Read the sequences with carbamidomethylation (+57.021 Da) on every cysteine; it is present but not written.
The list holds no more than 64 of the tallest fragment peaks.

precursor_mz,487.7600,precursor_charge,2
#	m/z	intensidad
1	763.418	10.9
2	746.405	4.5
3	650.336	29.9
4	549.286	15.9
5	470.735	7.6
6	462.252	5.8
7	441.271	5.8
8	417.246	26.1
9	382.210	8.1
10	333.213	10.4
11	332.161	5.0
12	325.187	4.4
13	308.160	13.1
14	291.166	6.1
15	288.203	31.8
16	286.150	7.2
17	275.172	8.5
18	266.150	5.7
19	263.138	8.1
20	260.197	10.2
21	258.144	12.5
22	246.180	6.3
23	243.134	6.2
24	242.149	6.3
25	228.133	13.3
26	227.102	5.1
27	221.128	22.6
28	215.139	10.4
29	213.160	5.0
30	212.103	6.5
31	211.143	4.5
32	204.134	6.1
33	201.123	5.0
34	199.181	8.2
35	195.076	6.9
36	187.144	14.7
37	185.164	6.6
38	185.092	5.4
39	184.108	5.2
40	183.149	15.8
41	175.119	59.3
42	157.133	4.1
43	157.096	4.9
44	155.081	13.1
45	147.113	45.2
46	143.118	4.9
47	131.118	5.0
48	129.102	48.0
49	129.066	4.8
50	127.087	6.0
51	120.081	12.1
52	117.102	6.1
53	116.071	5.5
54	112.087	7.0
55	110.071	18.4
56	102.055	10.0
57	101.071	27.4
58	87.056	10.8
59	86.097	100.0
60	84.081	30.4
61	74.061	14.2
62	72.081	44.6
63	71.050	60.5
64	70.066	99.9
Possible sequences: {"NPLTSESVK": "secure"}
Mods: none | Calculated mass: 973.5080 Da | Matched intensity: 55% | Cleavages seen: 7 of 8 | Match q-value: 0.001 | Organism: Canis lupus
Fragment matches:
147.113: y1
246.180: y2
333.213: y3
462.252: y4
549.286: y5
650.336: y6
763.418: y7
382.210: y7^2
212.103: b2
325.187: b3
129.102: y1-18
195.076: b2-17
308.160: b3-17
87.056: a1
184.108: a2
183.149: internal PL-28
187.144: internal LT-28
211.143: internal PL
215.139: internal LT
70.066: imm P
72.081: imm V
74.061: imm T
84.081: imm K-17
86.097: imm L/I
102.055: imm E

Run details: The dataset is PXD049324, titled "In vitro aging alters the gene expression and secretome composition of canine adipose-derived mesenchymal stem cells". Sample: Canis lupus familiaris. Recorded for this sample: strain: adipose-derived mesenchymal stem cells; material: secretome (conditioned culture medium); health: healthy donor; medium: serum-free DMEM low glucose, 48 h; extract: TCA/deoxycholate protein precipitation, trypsin digest. Protease for the digest: trypsin. Analysis was carried out on Q Exactive Plus.